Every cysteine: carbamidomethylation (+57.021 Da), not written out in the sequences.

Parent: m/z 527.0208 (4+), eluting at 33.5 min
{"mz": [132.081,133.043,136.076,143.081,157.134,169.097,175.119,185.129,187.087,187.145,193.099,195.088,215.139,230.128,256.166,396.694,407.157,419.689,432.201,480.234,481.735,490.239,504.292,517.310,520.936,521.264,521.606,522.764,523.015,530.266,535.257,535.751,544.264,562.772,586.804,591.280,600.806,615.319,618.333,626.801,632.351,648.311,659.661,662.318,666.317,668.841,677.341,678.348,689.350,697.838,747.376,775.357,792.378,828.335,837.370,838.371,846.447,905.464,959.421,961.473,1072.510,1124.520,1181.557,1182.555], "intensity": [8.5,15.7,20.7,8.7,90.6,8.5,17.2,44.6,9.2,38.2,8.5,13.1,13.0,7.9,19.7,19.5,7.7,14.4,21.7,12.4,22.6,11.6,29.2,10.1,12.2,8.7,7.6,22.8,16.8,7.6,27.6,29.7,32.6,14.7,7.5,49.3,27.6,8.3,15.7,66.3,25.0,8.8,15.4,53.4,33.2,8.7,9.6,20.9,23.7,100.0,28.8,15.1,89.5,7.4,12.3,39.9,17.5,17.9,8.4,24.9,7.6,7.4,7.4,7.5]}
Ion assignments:
  792.38 y6
  544.26 b10++
  535.75 b10-NH3++
  504.29 y4
  600.81 b11++
  535.26 b10-H2O++
  632.35 y5
  689.35 y12++
  522.76 parent-NH3++++
  136.08 Y immonium
  396.69 y6++
  905.46 y7
  175.12 y1
  523.02 parent-NH3++++ 13C
  133.04 C(cam) immonium
  659.66 y17+++
  775.36 y6-NH3
  480.23 b9++
  169.10 b2-NH3
  615.32 y5-NH3
First choice: KGYELHGSSQLICQSNKR 99%
Molecular formula: C88H145N29O29S
Calculated mass: 2104.0484 Da
Precursor mass error: +2.7 ppm
Share of listed intensity explained: 33%
Bonds covered: 9 of 17
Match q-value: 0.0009
Source protein: Sushi-repeat-containing protein SRPX (Srpx, Q9R0M3)
Organism: Mus musculus
Order taken from the database: G2-H6, G7-S9, S15-K17

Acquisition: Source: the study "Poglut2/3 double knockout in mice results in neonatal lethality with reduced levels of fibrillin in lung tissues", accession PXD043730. Species: Mus musculus. enzyme=trypsin. Which instrument and fragmentation? Q Exactive and HCD.